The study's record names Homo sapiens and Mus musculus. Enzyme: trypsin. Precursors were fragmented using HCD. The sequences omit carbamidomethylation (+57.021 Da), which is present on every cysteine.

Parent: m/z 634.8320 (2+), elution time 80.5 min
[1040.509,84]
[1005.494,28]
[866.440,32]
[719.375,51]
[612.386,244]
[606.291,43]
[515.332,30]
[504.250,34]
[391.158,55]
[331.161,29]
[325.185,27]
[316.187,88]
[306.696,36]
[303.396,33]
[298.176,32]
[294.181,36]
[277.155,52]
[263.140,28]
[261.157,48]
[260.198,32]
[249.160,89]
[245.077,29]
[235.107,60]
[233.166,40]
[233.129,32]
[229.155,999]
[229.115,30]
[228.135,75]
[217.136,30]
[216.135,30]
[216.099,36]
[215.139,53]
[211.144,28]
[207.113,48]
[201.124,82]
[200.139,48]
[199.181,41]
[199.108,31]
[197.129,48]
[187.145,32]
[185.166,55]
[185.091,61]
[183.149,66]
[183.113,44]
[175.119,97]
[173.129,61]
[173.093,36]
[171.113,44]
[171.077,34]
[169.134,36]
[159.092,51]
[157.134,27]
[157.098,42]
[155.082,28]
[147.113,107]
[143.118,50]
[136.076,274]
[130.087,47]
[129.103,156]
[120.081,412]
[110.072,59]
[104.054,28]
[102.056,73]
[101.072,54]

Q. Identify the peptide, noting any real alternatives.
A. {"SKDFQLFSSPL": "99%"}

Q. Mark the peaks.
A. Q immonium at 101.072, F immonium at 120.081, b2-NH3 at 199.108, y2-H2O at 211.144, b2 at 216.135, y2 at 229.155, y3-H2O at 298.176, y3 at 316.187, b3 at 331.161, internal DFQL at 504.250, b5 at 606.291, b6 at 719.375, b7 at 866.440, b9 at 1040.509

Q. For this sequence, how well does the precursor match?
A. Calc. m/z 634.8297, error +3.6 ppm.